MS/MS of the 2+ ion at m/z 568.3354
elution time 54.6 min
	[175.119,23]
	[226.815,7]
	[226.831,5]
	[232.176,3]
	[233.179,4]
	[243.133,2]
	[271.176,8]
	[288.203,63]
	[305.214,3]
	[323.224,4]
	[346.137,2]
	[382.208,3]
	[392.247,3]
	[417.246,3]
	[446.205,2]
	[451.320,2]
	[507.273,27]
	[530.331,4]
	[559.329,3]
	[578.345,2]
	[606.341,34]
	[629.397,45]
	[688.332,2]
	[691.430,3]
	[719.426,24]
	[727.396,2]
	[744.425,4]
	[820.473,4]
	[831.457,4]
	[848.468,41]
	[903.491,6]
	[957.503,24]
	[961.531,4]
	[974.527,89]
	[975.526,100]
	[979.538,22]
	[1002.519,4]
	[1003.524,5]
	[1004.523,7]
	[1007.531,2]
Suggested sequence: [+304.2071]-SDVIEIR
Probability: 99%
Molecular formula: C43[13C]7H87N11[15N]2O16
Share of listed intensity explained: 50%
Bonds covered: 6 of 6
What each peak is:
  288.203 y2
  629.397 y5
  848.468 b5
  606.341 b3
  507.273 b2
  719.426 b4
  175.119 y1
  271.176 y2-NH3
  744.425 y6
  820.473 a5
  530.331 y4
  417.246 y3
  305.214 tag ion
  559.329 p-H2O^2
  392.247 b1
  691.430 a4
  578.345 a3
  243.133 internal IE
  727.396 y6-NH3

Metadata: Digested with trypsin. Measured on Orbitrap Fusion Lumos.